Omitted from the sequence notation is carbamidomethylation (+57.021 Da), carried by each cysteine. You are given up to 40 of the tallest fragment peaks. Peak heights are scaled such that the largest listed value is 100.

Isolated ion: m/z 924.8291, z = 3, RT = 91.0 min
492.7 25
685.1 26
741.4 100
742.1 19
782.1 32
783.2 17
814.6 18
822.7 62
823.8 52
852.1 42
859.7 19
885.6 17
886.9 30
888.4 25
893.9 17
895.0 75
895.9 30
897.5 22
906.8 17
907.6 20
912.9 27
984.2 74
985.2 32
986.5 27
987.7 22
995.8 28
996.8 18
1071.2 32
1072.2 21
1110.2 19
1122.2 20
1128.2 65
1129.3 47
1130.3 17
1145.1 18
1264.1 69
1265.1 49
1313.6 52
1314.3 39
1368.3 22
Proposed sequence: ILSGIAQVGSAIEELYGSPQDIEGVVK
Probability: 0.90
Mods: none | Calculated monoisotopic mass: 2771.4593 Da | Precursor error: +2.2 ppm | Share of listed intensity explained: 62% | Bond coverage: 10 of 26 | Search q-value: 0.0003 | Measured neutral mass: 2771.465 Da | Residues whose order the peaks leave open: I1-I5, A6-V8, G9-A11, I12-E14, P19-V25
Ion assignments:
492.7 25 y9++
685.1 26 b14++
741.4 100 b15++
742.1 19 ?
782.1 32 b8+
783.2 17 b8+ iso1
814.6 18 ?
822.7 62 b16++
823.8 52 ?
852.1 42 ?
859.7 19 ?
885.6 17 ?
886.9 30 ?
888.4 25 y16++
893.9 17 ?
895.0 75 b18++
895.9 30 ?
897.5 22 ?
906.8 17 ?
907.6 20 ?
912.9 27 ?
984.2 74 y9+
985.2 32 y9+ iso1
986.5 27 ?
987.7 22 ?
995.8 28 y19++
996.8 18 ?
1071.2 32 y10+
1072.2 21 y10+ iso1
1110.2 19 b12+ or y11-H2O+
1122.2 20 ?
1128.2 65 y11+
1129.3 47 y11+ iso1
1130.3 17 ?
1145.1 18 y22++
1264.1 69 b25++
1265.1 49 ?
1313.6 52 b26++
1314.3 39 ?
1368.3 22 b14+

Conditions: The proteins underwent trypsin digestion. Precursor fragmentation: CID. Fragment m/z values are accurate only to about 0.5.